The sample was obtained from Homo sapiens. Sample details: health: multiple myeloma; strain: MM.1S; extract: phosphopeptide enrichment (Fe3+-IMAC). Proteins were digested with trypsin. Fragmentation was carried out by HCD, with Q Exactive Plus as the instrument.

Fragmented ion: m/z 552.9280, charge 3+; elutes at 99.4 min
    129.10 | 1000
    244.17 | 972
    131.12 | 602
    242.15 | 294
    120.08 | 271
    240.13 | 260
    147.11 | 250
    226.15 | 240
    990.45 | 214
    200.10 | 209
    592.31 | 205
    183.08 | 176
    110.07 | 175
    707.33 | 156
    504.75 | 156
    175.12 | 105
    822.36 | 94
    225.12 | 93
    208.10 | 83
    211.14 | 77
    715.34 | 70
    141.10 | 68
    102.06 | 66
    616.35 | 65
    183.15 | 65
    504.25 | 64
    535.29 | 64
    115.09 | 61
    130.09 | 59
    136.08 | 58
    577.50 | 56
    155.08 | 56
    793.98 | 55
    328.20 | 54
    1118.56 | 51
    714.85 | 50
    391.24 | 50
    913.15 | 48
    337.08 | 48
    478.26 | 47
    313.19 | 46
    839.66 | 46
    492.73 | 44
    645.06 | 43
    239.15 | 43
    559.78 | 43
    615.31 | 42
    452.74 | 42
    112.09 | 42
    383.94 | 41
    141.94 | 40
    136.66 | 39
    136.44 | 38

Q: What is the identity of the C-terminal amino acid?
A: K = lysine.

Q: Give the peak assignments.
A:
ion	m/z
y1 +K	147.11
y2 +P	244.17
y3 +F	391.24
y4 +S	478.26
y5 +G	535.29
y6 +G	592.31
y7 +D	707.33
y8 +D	822.36
b2 +LQ	242.15
b3 +A	313.19
y1-H2O	129.10
y1-NH3	130.09
y2-H2O	226.15
y10-H3PO4	990.45
y11-H3PO4	1118.56
y11-H3PO4++	559.78
b2-NH3	225.12
int(AQK)	328.20
imm F	120.08

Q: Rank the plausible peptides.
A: LQAQKS[+79.9663]VDDGGSFPK
How sure: almost certain

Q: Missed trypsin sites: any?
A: 1 (after K5).

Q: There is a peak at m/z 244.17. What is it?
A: m/z: 244.17 | Ion: y2 | Description: the last 2 residues (PK), charge 1+

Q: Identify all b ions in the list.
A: b2 and b3.